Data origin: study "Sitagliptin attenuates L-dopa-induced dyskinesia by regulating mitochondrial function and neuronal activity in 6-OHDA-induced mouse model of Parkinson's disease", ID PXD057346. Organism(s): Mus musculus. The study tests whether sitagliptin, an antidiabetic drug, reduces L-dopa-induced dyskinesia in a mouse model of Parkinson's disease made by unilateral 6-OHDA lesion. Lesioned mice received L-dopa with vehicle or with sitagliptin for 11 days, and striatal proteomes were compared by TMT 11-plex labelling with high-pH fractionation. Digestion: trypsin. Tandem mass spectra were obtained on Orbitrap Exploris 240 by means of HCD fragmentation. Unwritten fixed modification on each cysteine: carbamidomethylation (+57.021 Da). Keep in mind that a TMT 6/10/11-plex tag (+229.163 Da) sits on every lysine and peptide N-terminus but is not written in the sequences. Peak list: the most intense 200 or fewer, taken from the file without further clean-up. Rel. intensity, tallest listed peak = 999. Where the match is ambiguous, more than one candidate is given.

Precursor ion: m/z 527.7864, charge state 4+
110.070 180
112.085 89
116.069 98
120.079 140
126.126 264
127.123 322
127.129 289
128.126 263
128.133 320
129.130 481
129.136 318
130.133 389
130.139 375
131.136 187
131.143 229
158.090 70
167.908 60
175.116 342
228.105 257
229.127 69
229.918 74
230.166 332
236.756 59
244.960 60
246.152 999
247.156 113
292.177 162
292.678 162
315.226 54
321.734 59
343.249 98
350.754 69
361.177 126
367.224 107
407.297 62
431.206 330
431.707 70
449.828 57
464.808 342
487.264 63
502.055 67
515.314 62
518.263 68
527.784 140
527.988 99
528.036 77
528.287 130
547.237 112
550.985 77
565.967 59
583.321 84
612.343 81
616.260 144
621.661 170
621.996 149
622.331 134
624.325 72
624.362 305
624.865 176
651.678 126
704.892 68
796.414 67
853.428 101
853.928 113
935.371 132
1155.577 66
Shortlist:
1. LKIDFGDSARADDAR (confident)
PTMs: only the fixed ones
Formula: C85[13C]8H152N24[15N]2O29
Calculated monoisotopic mass: 2107.1428 Da
Explained intensity: 74%
Species: Mus musculus
Peak identities:
* 112.085 = imm(R-NH3)
* 120.079 = imm(F)
* 126.126 = tag reporter
* 127.123 = tag reporter
* 127.129 = tag reporter
* 128.126 = tag reporter
* 128.133 = tag reporter
* 129.130 = tag reporter
* 129.136 = tag reporter
* 130.133 = tag reporter
* 130.139 = tag reporter
* 131.136 = tag reporter
* 131.143 = tag reporter
* 158.090 = y1-NH3
* 175.116 = y1
* 229.127 = y2-NH3
* 230.166 = intact tag
* 246.152 = y2
* 247.156 = y2 M+1
* 343.249 = b1
* 350.754 = b2 2+
* 361.177 = y3
* 407.297 = b3 2+
* 431.206 = y8 2+
* 431.707 = y8 2+ M+1
* 464.808 = b4 2+
* 527.784 = precursor 4+
* 528.036 = precursor 4+ M+1
* 528.287 = precursor 4+ M+2
* 547.237 = y5
* 583.321 = b12 3+
* 621.661 = b13 3+
* 621.996 = b13 3+ M+1
* 622.331 = b13 3+ M+2
* 624.362 = b7 2+
* 624.865 = b7 2+ M+1